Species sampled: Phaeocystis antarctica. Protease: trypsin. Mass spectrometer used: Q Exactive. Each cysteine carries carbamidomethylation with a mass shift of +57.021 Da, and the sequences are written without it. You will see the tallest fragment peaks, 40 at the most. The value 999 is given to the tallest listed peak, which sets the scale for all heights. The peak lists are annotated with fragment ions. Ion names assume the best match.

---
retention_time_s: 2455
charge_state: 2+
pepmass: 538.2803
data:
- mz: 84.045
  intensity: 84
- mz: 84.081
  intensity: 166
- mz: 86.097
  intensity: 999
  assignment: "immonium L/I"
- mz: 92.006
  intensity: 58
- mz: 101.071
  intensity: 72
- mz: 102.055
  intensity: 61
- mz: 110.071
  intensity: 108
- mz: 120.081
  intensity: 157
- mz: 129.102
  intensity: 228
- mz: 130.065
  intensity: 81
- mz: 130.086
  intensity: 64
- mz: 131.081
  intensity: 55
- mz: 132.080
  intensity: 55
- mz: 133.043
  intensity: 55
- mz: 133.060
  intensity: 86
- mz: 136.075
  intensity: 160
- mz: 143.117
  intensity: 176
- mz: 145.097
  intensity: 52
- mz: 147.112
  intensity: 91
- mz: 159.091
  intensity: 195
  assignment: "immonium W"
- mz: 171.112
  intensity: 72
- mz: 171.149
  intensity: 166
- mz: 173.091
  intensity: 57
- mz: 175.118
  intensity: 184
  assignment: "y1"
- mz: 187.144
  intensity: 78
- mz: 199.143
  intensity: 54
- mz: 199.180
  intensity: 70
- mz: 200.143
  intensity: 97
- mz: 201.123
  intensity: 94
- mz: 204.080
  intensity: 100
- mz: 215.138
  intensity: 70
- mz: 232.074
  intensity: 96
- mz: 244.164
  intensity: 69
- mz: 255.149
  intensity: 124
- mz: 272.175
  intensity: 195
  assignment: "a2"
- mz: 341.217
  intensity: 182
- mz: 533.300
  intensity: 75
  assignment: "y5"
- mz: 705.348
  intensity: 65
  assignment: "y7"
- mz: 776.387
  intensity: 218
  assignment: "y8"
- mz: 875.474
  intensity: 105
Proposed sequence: WLAGDVTSAR, 0.90
Monoisotopic mass: 1074.5458 Da
Precursor mass error: +0.2 ppm
Cleavages seen: 4 of 9
Protein: Pre-mRNA-processing factor 6 (PANT1444_LOCUS11912, A0A7S0EQK3)
Taxon: Phaeocystis antarctica
Neutral mass: 1074.546 Da